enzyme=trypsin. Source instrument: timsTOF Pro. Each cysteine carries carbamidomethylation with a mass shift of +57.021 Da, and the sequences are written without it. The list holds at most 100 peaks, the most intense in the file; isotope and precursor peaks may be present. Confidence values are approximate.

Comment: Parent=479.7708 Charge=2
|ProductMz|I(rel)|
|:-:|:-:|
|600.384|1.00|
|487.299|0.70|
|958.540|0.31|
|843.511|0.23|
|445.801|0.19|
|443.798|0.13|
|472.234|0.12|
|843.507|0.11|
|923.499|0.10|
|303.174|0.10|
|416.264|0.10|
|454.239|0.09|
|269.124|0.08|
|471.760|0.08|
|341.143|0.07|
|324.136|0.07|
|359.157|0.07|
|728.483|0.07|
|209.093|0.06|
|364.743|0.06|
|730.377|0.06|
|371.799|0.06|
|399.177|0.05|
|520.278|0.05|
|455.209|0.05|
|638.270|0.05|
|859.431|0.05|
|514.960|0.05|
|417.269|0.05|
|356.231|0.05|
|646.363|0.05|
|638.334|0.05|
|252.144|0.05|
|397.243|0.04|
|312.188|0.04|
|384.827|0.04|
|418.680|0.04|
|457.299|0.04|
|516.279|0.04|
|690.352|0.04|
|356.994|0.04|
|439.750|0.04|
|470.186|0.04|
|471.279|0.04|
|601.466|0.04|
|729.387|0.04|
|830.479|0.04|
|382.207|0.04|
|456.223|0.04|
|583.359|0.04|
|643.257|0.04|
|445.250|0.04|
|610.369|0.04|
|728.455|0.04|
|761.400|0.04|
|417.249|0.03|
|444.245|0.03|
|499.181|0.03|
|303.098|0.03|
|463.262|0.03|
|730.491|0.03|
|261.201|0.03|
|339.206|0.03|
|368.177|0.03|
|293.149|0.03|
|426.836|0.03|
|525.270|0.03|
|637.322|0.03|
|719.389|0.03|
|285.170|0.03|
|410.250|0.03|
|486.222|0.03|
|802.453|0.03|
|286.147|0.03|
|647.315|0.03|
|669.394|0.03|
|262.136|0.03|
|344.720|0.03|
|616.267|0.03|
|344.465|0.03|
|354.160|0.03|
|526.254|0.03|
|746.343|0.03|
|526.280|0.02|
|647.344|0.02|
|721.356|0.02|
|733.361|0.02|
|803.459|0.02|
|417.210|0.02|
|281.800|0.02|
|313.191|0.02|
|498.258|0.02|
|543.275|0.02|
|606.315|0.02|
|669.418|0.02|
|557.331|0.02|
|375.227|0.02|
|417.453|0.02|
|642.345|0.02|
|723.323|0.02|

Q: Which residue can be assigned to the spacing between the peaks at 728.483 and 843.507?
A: Peak-to-peak difference 115.024; matches aspartate (D), residue mass 115.027.

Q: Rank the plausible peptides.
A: N[Deamidated]DKLALQR
Probability: 99%

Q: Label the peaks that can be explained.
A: 303.174 y2, 416.264 y3, 487.299 y4, 600.384 y5, 728.483 y6, 364.743 y6^2, 843.507 y7, 359.157 b3, 472.234 b4, 543.275 b5, 286.147 y2-NH3, 583.359 y5-NH3, 356.231 y6-NH3^2, 341.143 b3-H2O, 454.239 b4-H2O, 455.209 b4-NH3, 525.270 b5-H2O, 526.254 b5-NH3, 444.245 a4, 417.269 y3 iso1

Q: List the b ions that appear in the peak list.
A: b3, b4 and b5.

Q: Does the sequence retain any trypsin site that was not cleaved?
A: After K3; 1 in total.

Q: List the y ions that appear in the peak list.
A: y2, y3, y4, y5, y6 and y7.

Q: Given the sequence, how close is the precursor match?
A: Theoretical m/z 479.7694; mass error +2.8 ppm.